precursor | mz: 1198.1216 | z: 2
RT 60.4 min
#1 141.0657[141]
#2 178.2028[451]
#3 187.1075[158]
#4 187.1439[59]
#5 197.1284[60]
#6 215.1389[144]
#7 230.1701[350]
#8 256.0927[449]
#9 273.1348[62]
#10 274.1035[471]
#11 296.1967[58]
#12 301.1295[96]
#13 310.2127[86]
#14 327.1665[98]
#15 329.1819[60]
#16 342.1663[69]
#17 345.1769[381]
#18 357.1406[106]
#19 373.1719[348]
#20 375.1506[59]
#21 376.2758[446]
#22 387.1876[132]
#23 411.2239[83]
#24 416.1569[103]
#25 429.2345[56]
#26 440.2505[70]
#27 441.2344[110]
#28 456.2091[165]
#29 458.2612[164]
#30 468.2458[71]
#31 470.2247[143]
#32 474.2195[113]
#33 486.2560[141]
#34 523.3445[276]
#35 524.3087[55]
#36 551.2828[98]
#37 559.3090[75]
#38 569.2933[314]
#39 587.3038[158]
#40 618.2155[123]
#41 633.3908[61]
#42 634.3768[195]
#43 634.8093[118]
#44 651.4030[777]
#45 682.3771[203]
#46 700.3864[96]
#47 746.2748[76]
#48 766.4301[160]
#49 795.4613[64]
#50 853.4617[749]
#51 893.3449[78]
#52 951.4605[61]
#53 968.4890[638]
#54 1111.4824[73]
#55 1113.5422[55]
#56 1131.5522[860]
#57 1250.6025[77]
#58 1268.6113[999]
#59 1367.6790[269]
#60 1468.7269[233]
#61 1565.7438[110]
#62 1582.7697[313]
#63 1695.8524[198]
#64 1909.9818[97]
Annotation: y8 (1268.61) | y7 (1131.55) | y3 (651.40) | y5 (853.46) | y6 (968.49) | b3 (274.10) | b3-H2O (256.09) | y1 (376.28) | a4 (345.18) | cleaved tag (230.17) | b4 (373.17) | b6-H2O (569.29) | y11 (1582.77) | y2 (523.34) | y9 (1367.68) | y10 (1468.73) | b7-H2O (682.38) | y12 (1695.85) | y3-NH3 (634.38) | a5 (458.26) | y4 (766.43) | b6 (587.30) | int IT (215.14) | b2-H2O (141.07) | b5 (486.26) | y11-NH3 (1565.74) | int HYD (416.16) | y14 (1909.98) | b7 (700.39) | int HY (301.13) | y8-H2O (1250.60) | a6 (559.31) | b5-H2O (468.25) | b8-H2O (795.46) | int HY-CO (273.13) | y6-NH3 (951.46) | y3-H2O (633.39) | int IT-H2O (197.13) | int LNT (329.18) | int IT-CO (187.14) | int TDVI (429.23) | y7-H2O (1113.54)
Sequence: GTDVITLLNTVHYDSDQFK(tmt)
Probability: 99%
Chemical formula: C104[13C]4H168N25[15N]O35
Monoisotopic mass: 2394.2270 Da
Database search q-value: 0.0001
Protein match: Cytochrome P450 2F2 (Cyp2f2, P33267)
Location: 385-403
Species: Mus musculus
Measured neutral mass: 2394.229 Da

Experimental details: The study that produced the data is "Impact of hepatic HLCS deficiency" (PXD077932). Sample: Mus musculus. Experimental condition: run type: fraction series; material: liver; genotype: Hlcs floxed; time: 24 h fasted; tmt mix: eGFP-injected control and iCre-injected Hlcs liver knockout; fraction: 2. Protease used: trypsin. Acquired on Orbitrap Fusion Lumos with HCD.